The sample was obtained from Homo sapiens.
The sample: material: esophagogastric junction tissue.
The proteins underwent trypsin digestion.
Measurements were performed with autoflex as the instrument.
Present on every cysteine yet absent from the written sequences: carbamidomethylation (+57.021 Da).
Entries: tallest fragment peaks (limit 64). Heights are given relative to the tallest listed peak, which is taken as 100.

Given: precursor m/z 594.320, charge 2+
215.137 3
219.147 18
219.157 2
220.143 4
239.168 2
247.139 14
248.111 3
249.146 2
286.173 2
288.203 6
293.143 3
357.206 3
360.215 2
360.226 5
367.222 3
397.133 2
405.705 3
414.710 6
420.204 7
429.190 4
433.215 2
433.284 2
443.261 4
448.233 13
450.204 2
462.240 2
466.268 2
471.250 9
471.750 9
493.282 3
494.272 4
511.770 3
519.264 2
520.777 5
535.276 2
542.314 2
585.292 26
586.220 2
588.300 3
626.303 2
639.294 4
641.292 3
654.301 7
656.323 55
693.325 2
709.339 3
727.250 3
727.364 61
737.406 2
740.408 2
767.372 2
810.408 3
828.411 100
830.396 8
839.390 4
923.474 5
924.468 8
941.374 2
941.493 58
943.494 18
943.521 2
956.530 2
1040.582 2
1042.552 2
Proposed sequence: FVLTAAHCLR
Probability correct: 99%
Mods: only the fixed ones
Calculated monoisotopic mass: 1186.6281 Da
Backbone bonds with an ion: 8 of 9
Cleavage: one end was not made by the enzyme
Order not shown by the fragments: L9-R10
Matched peaks:
828.411 → y_7
727.364 → y_6
941.493 → y_8
656.323 → y_5
585.292 → y_4
219.147 → a_2
247.139 → b_2
448.233 → y_3
471.750 → y_8 2+ iso1
471.250 → y_8 2+
924.468 → y_8-NH3
414.710 → y_7 2+
288.203 → y_2
520.777 → y_9 2+
923.474 → y_8-H2O
360.226 → b_3
639.294 → y_5-NH3
443.261 → b_4-H2O
810.408 → y_7-H2O
405.705 → y_7-H2O 2+
215.137 → int LT
462.240 → y_8-H2O 2+
286.173 → int LTA
740.408 → b_7